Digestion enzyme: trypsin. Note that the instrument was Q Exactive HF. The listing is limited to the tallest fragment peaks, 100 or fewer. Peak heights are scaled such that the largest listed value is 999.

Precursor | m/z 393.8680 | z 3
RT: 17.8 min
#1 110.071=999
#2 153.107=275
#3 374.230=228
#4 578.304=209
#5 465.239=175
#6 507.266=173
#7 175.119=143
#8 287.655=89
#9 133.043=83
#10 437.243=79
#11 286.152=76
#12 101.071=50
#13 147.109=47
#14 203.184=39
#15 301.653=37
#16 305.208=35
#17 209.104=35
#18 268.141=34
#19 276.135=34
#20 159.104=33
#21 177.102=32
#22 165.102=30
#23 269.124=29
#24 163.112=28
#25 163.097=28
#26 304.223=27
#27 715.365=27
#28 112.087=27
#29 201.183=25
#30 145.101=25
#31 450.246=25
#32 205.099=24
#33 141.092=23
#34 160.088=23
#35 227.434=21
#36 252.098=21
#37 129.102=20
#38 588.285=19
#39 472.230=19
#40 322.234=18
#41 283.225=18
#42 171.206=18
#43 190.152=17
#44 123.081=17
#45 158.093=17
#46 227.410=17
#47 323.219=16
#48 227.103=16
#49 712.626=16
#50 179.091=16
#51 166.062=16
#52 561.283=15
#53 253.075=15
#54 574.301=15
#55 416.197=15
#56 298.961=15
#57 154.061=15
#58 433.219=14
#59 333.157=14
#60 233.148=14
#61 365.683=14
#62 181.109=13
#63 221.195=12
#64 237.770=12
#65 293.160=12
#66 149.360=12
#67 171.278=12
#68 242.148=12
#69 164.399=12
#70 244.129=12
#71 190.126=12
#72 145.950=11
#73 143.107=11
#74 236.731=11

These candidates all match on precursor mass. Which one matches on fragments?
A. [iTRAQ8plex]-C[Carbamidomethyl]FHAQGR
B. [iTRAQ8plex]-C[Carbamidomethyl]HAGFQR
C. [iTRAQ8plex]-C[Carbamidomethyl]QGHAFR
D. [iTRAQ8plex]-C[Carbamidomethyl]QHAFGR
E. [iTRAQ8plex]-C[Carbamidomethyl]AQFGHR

Candidate B. Looking at matched b and y ions, we get 3 for A, 8 for B, 3 for C, 5 for D and 3 for E.

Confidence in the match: 95%
Fragment ions: 101.071 Imm-Q, 110.071 Imm-H, 112.087 Imm-R-NH3, 133.043 Imm-C(cam), 158.093 y1-NH3, 175.119 y1, 177.102 int(GF-CO), 181.109 int(HA-CO), 205.099 int(GF), 209.104 int(HA), 276.135 int(FQ), 286.152 y2-NH3, 301.653 b2(2+), 333.157 int(GFQ), 365.683 b4(2+), 433.219 y3-NH3, 437.243 a1, 450.246 y3, 465.239 b1, 507.266 y4, 561.283 y5-NH3, 574.301 a2, 578.304 y5, 715.365 y6